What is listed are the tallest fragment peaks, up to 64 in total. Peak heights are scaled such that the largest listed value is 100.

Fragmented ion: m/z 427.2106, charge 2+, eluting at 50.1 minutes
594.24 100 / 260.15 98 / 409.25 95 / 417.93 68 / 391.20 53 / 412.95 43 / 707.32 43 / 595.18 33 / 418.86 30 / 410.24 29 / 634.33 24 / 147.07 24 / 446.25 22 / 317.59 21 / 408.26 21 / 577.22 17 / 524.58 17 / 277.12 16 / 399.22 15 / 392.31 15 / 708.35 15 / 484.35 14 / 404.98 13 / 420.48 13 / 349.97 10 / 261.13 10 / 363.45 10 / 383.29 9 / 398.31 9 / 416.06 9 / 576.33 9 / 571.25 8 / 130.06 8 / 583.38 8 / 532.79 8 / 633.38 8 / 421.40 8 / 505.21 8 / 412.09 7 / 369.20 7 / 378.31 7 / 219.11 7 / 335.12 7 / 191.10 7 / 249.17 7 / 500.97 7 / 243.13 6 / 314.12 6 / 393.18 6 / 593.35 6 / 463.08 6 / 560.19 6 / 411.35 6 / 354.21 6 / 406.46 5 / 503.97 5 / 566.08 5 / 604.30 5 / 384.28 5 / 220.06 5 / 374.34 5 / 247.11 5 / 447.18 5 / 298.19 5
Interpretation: LYMGEIQ, probability 0.90
Modified residues: none
Theoretical neutral mass: 852.4051 Da
Error: +1.8 ppm
Share of listed intensity explained: 44%
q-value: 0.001
From protein: U5 small nuclear ribonucleoprotein 40 kDa protein (SNRNP40, Q96DI7)
Protein positions: 351-357
Neutral mass: 852.407 Da
Assignments:
mz,ion
147.07,y1+ +Q
260.15,y2+ +I
446.25,y4+ +GE
577.22,y5+ +M
277.12,b2+ +LY
408.26,b3+ +M
594.24,b5+ +GE
707.32,b6+ +I
130.06,y1-NH3+
243.13,y2-NH3+
560.19,y5-NH3+
576.33,b5-H2O+
249.17,a2+
417.93,precursor-H2O++
595.18,b5+ isotope
708.35,b6+ isotope

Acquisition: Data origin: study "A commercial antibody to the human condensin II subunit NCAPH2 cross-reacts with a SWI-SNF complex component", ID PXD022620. The analysed material came from Homo sapiens. The sample: extract: on-bead tryptic digest of immunoprecipitate; method: Orbitrap Fusion Lumos, 50 cm C18 column. The protein sample was treated with trypsin for digestion. Fragment ions were generated by CID. Fragment tolerance: 0.5 m/z.